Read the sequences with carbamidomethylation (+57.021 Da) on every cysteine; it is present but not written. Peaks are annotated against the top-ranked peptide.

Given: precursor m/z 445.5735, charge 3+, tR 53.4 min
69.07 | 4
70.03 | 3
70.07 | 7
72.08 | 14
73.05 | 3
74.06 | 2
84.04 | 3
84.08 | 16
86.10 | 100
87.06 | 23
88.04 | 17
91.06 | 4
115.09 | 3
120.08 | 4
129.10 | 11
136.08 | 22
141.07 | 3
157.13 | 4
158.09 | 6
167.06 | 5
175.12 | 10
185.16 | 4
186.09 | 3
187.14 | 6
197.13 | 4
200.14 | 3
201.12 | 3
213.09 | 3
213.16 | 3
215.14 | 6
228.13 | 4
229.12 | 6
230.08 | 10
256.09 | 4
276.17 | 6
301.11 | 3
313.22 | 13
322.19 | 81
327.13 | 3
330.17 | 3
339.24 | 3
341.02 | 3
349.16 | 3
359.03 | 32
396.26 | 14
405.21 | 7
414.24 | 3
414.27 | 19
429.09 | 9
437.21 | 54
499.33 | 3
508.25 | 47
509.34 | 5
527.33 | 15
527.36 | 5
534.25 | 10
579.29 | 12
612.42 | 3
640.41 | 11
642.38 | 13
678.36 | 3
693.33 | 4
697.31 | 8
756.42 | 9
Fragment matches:
m/z 175.12: y1
m/z 322.19: y2
m/z 437.21: y3
m/z 508.25: y4
m/z 579.29: y5
m/z 693.33: y6
m/z 200.14: b2
m/z 313.22: b3
m/z 414.27: b4
m/z 642.38: b6
m/z 756.42: b7
m/z 158.09: y1-17
m/z 396.26: b4-18
m/z 509.34: b5-18
m/z 186.09: int NA
m/z 187.14: int IT-28
m/z 197.13: int IT-18
m/z 201.12: int ID-28
m/z 215.14: int IT
m/z 229.12: int ID
m/z 230.08: int DN
m/z 301.11: int DNA
m/z 330.17: int TID
m/z 74.06: immonium T
m/z 84.08: immonium K-17
m/z 86.10: immonium L/I
m/z 87.06: immonium N
m/z 88.04: immonium D
m/z 120.08: immonium F
Matches: {"KAITIDNAADFR": "99%"}
Molecular formula: C58H95N17O19
Precursor mass error: -0.3 ppm
Matched intensity: 68%
Backbone bonds with an ion: 9 of 11
Taxon: Cryptococcus neoformans
Order not fixed by the main ion series: K1-A2, I5-D6
Apparently also in the isolation window: RISGLIYEETR/3 at m/z 446.25, with y2 276.17, y3 405.21, b5 527.33, y4 534.25, b6 640.41, y5 697.31

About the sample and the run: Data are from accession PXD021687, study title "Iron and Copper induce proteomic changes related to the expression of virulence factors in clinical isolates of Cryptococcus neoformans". The sample was taken from Cryptococcus neoformans VNI. Sample details: strain: clinical isolate 2807 (VNI); material: cytoplasmic protein extract of yeast cells; medium: minimal medium. Digestion of the proteins employed trypsin. MS instrument: Q Exactive HF.